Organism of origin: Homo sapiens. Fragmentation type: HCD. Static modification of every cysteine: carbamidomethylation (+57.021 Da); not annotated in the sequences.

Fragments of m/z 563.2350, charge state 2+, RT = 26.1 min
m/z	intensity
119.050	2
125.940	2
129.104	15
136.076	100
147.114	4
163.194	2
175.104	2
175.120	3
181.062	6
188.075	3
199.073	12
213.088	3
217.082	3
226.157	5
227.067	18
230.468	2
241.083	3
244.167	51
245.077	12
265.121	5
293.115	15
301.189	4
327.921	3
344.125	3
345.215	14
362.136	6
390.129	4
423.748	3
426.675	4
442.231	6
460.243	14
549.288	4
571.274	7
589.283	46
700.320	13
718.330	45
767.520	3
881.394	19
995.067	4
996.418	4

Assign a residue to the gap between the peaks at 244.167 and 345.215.
The observed gap, 101.048, agrees with the residue mass of threonine (T), 101.048.

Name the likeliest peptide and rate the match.
EDYEEDTPK
Conf.: firm

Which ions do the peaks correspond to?
y1 (147.114) | y2 (244.167) | y3 (345.215) | y4 (460.243) | y5 (589.283) | y6 (718.330) | y7 (881.394) | y8 (996.418) | b2 (245.077) | y1-H2O (129.104) | y2-H2O (226.157) | y4-H2O (442.231) | y5-H2O (571.274) | y6-H2O (700.320) | b2-H2O (227.067) | b3-H2O (390.129) | a2 (217.082) | int. YE-CO (265.121) | int. YE (293.115) | Y immonium (136.076)

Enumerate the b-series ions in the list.
b2.

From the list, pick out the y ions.
y1, y2, y3, y4, y5, y6, y7 and y8.

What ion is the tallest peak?
The ion observed at m/z 136.076 is Y immonium. It represents the immonium ion of tyrosine.